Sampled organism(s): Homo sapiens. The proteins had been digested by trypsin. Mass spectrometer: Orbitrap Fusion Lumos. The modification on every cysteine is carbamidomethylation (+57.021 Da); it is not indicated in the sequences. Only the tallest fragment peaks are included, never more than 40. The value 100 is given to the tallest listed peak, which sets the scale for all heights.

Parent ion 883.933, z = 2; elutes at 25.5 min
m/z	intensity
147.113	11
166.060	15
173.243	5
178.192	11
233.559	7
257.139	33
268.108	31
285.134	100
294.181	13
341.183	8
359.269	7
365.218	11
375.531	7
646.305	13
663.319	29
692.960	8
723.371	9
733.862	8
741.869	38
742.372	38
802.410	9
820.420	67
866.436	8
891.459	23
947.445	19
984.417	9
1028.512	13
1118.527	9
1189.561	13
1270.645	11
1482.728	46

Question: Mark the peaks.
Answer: [(147.113, "y_1 +K"), (294.181, "y_2 +F"), (365.218, "y_3 +A"), (723.371, "y_7"), (820.420, "y_8 +P"), (891.459, "y_9 +A"), (1028.512, "y_10 +H"), (1270.645, "y_12 +KN"), (1482.728, "y_14 +PD"), (741.869, "y_14(2+)"), (285.134, "b_2 +FH"), (947.445, "b_8"), (802.410, "y_8-H2O"), (257.139, "a_2"), (341.183, "int PDK"), (663.319, "int PDKNHA"), (742.372, "y_14(2+) iso1")]

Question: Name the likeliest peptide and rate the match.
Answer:
  FHPDKNHAPGATEAFK 0.99

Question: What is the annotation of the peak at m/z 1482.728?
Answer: Ion: y_14. m/z: 1482.728. Corresponds to the last 14 residues (PDKNHAPGATEAFK), charge 1+.

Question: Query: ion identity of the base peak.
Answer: mz=285.134; ion=b_2; description=the first 2 residues (FH), charge 1+

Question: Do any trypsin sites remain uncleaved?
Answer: 1; cleavage was missed after K5.